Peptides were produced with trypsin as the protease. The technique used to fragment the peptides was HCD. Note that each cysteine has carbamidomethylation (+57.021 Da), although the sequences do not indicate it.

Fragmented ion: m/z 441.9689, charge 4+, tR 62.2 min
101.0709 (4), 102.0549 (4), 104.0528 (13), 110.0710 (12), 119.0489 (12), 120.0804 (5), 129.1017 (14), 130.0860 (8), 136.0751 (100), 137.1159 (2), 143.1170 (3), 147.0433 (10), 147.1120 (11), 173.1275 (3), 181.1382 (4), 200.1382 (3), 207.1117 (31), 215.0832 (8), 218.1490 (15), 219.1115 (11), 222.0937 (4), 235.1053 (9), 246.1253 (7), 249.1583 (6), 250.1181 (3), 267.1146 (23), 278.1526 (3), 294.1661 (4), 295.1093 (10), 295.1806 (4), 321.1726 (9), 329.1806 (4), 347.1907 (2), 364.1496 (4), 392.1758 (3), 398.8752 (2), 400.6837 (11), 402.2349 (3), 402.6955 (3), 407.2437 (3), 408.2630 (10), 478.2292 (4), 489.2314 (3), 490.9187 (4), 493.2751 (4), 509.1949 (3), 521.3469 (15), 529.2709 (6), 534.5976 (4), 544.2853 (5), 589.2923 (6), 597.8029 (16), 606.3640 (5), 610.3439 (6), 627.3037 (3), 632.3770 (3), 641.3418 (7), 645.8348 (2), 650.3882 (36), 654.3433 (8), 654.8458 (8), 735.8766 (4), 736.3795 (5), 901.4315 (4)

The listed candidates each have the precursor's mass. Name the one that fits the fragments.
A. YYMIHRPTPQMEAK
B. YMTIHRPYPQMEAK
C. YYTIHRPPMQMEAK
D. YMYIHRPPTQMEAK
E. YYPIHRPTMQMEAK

Candidate D. b and y ions matched in the spectrum: 11 for A, 8 for B, 5 for C, 14 for D and 5 for E.

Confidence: secure
Fragment annotation:
| m/z | ion |
|---|---|
| 101.0709 | imm Q |
| 102.0549 | imm E |
| 104.0528 | imm M |
| 110.0710 | imm H |
| 129.1017 | y1-H2O |
| 130.0860 | y1-NH3 |
| 136.0751 | imm Y |
| 147.1120 | y1 |
| 200.1382 | y2-H2O |
| 218.1490 | y2 |
| 267.1146 | a2 |
| 294.1661 | internal-HR |
| 295.1093 | b2 |
| 329.1806 | y3-H2O |
| 347.1907 | y3 |
| 398.8752 | y10^3 |
| 402.6955 | y7^2 |
| 478.2292 | y4 |
| 490.9187 | y12^3 |
| 529.2709 | y9^2 |
| 534.5976 | y13^3 |
| 589.2923 | y10-NH3^2 |
| 597.8029 | y10^2 |
| 645.8348 | y11-NH3^2 |
| 654.3433 | y11^2 |
| 654.8458 | y11^2 iso1 |
| 735.8766 | y12^2 |
| 736.3795 | y12^2 iso1 |
| 901.4315 | y8 |